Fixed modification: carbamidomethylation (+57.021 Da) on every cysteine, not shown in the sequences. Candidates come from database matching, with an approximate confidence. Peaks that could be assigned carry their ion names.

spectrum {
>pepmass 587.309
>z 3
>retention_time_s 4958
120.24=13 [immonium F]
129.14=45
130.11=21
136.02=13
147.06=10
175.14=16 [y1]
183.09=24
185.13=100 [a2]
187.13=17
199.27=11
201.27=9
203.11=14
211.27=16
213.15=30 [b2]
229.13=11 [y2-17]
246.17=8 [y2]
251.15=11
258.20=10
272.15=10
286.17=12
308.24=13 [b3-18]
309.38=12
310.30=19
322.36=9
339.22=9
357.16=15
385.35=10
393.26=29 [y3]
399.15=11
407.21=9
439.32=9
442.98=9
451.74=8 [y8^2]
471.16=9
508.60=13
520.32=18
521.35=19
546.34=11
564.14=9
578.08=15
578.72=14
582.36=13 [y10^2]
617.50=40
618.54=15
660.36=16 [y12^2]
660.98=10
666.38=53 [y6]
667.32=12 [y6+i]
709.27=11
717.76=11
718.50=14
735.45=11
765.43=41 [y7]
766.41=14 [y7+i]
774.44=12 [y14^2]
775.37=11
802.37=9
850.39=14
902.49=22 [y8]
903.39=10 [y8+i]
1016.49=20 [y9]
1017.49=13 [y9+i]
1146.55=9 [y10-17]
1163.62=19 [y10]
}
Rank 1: VLLDGVFNHVGTDFAR - almost certain, 99%
Mods: none
Theoretical neutral mass: 1758.9053 Da
Intensity explained: 45%
Precursor neutral mass: 1758.905 Da
Residues whose order the peaks leave open: V1-L2, L3-D4, G5-V6, G11-D13

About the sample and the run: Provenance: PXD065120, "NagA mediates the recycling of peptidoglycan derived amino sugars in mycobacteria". The sample material stems from Mycolicibacterium smegmatis. Sample conditions: material: whole cells; medium: Middlebrook 7H9; time: mid-exponential phase (OD600 0.8); genotype: wild type. The peptides result from digestion with trypsin. The mass spectrometer was Orbitrap Fusion. Fragment masses are of low resolution, good to about 0.5 m/z.